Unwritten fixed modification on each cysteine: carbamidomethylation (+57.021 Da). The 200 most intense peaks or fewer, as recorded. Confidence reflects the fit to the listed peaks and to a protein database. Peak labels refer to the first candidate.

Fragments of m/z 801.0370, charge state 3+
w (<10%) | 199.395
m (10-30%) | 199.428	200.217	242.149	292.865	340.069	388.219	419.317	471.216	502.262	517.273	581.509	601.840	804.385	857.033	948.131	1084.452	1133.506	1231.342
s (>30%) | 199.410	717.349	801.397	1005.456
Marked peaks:
y4+	388.219
y6+	502.262
y9+	717.349
y10+	804.385
y12+	1005.456
y14+	1133.506
Peptide: TGQNPIDGGTNGGVGANSSGSAGGGPSK, uncertain

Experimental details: The material is from Schistosoma mansoni. Reanalysis of shotgun proteomics data from dissected esophageal fragments of adult Schistosoma mansoni worms, aimed at characterising esophageal gland proteins (such as MEG proteins) as potential vaccine antigens. The original design compared esophageal fragments with the posterior male body as a reference proteome. Proteolysis: trypsin. Note that the instrument was Q Exactive HF.